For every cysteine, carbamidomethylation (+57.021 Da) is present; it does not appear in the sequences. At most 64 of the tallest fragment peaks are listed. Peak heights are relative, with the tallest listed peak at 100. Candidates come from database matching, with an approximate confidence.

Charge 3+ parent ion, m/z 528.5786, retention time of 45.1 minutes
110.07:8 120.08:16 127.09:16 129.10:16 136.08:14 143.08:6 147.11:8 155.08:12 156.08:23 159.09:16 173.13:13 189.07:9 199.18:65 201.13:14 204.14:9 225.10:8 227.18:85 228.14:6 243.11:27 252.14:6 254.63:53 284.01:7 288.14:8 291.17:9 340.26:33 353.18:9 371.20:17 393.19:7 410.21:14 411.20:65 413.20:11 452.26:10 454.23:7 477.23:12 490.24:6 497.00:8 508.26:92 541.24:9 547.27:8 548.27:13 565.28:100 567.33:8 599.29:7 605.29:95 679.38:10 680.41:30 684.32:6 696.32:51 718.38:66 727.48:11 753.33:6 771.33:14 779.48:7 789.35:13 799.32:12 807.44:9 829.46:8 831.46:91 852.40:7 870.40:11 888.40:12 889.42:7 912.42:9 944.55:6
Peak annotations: y1 +H at 156.08, y2 +S at 243.11, y4 +PA at 411.20, y5 +P at 508.26, y5++ at 254.63, y6 +G at 565.28, y7 +M at 696.32, y9 +GV at 852.40, b2 +WT at 288.14, b7 at 789.35, y2-H2O at 225.10, y4-H2O at 393.19, y5-H2O at 490.24, y6-H2O at 547.27, b5-H2O at 599.29, b7-H2O at 771.33, b8-H2O at 870.40, internal GPP at 252.14, internal PPAS at 353.18, imm(H) at 110.07, imm(W) at 159.09
Leading candidate: WTESLDGVMGPPASH
Estimated probability: 0.98
Also possible: n/a
Molecular formula: C69H102N18O23S
Monoisotopic mass: 1582.7086 Da
Bond coverage: 9 of 14
From protein: Protein DBF4 homolog B (DBF4B, Q8NFT6)
Position in protein: 408-422
Precursor neutral mass: 1582.714 Da

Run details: The specimen is from Homo sapiens. The spectra were recorded with HCD fragmentation.